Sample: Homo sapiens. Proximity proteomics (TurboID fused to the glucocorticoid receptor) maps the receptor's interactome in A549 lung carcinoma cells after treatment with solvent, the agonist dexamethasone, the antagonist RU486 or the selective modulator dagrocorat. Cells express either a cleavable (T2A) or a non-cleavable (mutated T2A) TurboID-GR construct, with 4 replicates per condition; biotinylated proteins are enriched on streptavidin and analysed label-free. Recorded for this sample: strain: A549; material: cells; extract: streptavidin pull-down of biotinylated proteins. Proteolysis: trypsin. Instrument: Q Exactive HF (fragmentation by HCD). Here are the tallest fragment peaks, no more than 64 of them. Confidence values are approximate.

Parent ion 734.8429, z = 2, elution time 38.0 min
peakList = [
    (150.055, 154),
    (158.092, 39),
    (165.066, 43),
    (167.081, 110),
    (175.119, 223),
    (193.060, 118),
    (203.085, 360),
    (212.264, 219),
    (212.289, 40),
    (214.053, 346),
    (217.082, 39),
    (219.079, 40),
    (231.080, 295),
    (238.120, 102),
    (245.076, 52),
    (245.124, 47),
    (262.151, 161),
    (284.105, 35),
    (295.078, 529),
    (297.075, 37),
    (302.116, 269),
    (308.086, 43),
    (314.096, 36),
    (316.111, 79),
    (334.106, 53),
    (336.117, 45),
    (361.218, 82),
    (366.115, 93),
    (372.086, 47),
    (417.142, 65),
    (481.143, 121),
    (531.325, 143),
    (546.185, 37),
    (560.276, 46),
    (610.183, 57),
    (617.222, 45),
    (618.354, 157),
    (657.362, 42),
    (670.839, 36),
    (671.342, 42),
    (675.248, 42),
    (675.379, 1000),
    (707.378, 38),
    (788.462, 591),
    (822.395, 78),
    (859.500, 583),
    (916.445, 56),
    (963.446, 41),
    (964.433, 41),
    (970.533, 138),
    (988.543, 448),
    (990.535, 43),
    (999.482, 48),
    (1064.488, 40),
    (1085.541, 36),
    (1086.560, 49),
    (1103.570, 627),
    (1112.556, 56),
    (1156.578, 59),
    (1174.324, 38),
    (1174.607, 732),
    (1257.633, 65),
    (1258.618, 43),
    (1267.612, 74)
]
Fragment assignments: 158.092 y1-NH3, 175.119 y1, 217.082 internal DE-CO, 219.079 internal M[+15.9949]A, 231.080 b2-CH4SO, 245.076 internal DE, 245.124 y2-NH3, 262.151 y2, 295.078 b2, 302.116 b3-CH4SO, 334.106 internal M[+15.9949]AD, 361.218 y3, 366.115 b3, 417.142 b4-CH4SO, 481.143 b4, 531.325 y5, 546.185 b5-CH4SO, 610.183 b5, 617.222 b6-CH4SO, 618.354 y6, 657.362 y7-H2O, 675.379 y7, 788.462 y8, 859.500 y9, 970.533 y10-H2O, 988.543 y10, 1103.570 y11, 1174.607 y12
Suggested sequence: M[+15.9949]M[+15.9949]ADEALGSGLVSR
Conf.: very high
Not ruled out: none found
Mods: oxidation on M1 and oxidation on M2
Molecular formula: C58H101N17O23S2
Mass error: +1.0 ppm
Bonds covered: 11 of 13
From protein: Delta(3,5)-Delta(2,4)-dienoyl-CoA isomerase, mitochondrial (ECH1, Q13011)
Protein positions: 232-245
Protein's organism: Homo sapiens
Neutral mass: 1467.671 Da
Order not shown by the fragments: G10-L11